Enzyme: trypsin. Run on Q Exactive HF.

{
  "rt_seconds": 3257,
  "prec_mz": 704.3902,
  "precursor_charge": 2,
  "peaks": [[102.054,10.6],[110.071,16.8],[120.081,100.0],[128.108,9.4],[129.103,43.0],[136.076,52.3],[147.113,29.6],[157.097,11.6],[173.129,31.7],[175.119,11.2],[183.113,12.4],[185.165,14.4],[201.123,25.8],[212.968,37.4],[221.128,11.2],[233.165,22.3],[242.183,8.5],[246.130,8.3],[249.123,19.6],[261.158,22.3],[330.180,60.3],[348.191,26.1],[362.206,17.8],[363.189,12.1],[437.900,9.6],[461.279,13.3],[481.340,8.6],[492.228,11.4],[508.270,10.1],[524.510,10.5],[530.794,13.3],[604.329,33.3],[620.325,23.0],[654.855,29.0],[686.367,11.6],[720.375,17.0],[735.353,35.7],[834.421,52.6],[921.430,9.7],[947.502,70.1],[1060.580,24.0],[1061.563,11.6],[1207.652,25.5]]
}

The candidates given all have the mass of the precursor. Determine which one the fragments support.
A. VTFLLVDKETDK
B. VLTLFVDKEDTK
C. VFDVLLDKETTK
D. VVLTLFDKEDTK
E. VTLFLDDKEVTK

The peptide is VTFLLVDKETDK (A).

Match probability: 99%
Interpreted peaks: 102.05 imm E, 120.08 imm F, 129.10 y1-H2O, 147.11 y1, 173.13 a2, 183.11 b2-H2O, 201.12 b2, 221.13 TF-CO internal, 233.17 FL-CO internal, 249.12 TF internal, 261.16 FL internal, 330.18 b3-H2O, 348.19 b3, 362.21 TFL internal, 363.19 y3, 461.28 b4, 492.23 y4, 530.79 y9^2, 604.33 y10^2, 620.33 y5, 654.86 y11^2, 735.35 y6, 834.42 y7, 947.50 y8, 1060.58 y9, 1207.65 y10